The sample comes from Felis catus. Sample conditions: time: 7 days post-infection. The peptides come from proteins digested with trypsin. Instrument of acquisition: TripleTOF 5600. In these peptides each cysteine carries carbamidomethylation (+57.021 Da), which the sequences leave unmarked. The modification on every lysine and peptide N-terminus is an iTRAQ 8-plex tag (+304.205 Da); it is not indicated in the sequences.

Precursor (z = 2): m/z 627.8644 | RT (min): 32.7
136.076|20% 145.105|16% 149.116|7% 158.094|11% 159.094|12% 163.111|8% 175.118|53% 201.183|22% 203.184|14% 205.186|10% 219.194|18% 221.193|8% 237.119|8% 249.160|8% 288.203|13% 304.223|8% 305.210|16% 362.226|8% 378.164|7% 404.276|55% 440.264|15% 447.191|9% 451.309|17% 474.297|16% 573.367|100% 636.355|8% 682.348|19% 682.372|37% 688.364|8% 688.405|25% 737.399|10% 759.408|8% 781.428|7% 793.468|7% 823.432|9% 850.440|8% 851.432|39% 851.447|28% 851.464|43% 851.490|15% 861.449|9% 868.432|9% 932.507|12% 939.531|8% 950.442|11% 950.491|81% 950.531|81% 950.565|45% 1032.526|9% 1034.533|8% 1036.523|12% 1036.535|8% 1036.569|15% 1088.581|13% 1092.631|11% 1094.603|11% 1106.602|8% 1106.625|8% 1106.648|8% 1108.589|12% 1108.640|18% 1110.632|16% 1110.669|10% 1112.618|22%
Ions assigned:
y1 175.12
y2 288.20
y4 474.30
y5 573.37
y6 688.41
y7 851.46
b1 404.28
b3 682.37
b4 781.43
y1-NH3 158.09
YDV internal 378.16
immonium Y 136.08
whole tag 305.21
Call: VYDVSVLR
Posterior probability: 0.99
Modifications: only the fixed ones
Molecular formula: C50[13C]7H95N14[15N]O16
Calculated monoisotopic mass: 1253.7286 Da
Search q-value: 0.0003
Protein match: Ig-like domain-containing protein (LY6G6F, A0ABI7ZIV8)
Residues: 125-132
Protein's organism: Felis catus
Observed mass: 1253.714 Da